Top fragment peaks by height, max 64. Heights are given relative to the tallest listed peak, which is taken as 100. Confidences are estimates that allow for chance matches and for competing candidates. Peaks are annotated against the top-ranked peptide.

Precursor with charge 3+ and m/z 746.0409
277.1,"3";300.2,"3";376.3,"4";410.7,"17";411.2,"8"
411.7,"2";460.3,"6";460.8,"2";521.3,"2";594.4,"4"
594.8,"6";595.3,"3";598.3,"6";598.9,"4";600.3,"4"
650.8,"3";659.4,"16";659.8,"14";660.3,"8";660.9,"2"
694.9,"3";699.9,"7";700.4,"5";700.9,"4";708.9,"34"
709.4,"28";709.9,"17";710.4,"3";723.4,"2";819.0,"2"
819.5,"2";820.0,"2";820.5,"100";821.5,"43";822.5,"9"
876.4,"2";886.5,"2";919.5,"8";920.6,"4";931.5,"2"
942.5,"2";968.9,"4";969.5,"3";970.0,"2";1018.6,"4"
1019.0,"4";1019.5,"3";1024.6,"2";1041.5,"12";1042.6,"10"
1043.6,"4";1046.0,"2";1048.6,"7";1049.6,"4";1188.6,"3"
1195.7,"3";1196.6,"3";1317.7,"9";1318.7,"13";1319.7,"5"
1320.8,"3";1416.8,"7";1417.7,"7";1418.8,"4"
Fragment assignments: [(300.2, "b3+"), (376.3, "y4+"), (410.7, "y8++"), (460.3, "y9++"), (521.3, "b10++"), (594.4, "y6+"), (594.8, "b11++"), (598.3, "y11++"), (600.3, "b5+"), (659.4, "b12++"), (699.9, "b13-H2O++"), (708.9, "b13++"), (723.4, "y7+"), (819.0, "y16++"), (820.5, "y8+"), (821.5, "y8+ iso1"), (886.5, "b16-H2O++"), (919.5, "y9+"), (920.6, "y9+ iso1"), (942.5, "b9+"), (968.9, "y18++"), (1018.6, "y19++"), (1024.6, "b10-NH3+"), (1041.5, "b10+"), (1042.6, "b10+ iso1"), (1048.6, "y10+"), (1049.6, "y10+ iso1"), (1188.6, "b11+"), (1195.7, "y11+"), (1196.6, "y11+ iso1"), (1317.7, "b12+"), (1416.8, "b13+"), (1417.7, "b13+ iso1")]
Peptide: TVVWNGPMGVFEVPEFAAGTK
P(correct): 0.99
Mods: none
Calculated monoisotopic mass: 2235.1034 Da
Intensity explained: 67%
Bonds covered: 11 of 20
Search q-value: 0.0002
Species: Bifidobacterium longum
Measured neutral mass: 2235.101 Da
Order taken from the database: T1-V2, W4-N5, G6-G9, F16-A17, A18-K21

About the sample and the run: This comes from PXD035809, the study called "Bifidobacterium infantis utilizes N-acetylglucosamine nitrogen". Species listed for the study: Bifidobacterium longum subsp. infantis and Bifidobacterium longum subsp. infantis ATCC 15697 = JCM 1222 = DSM 20088. Sample conditions: strain: ATCC 15697 (UMA 272); material: cells; medium: modified MRS with L-cysteine 0.03% only; time: mid-exponential phase. Digestion enzyme: trypsin. Instrument = Orbitrap Fusion. Fragment masses are of low resolution, good to about 0.5 m/z.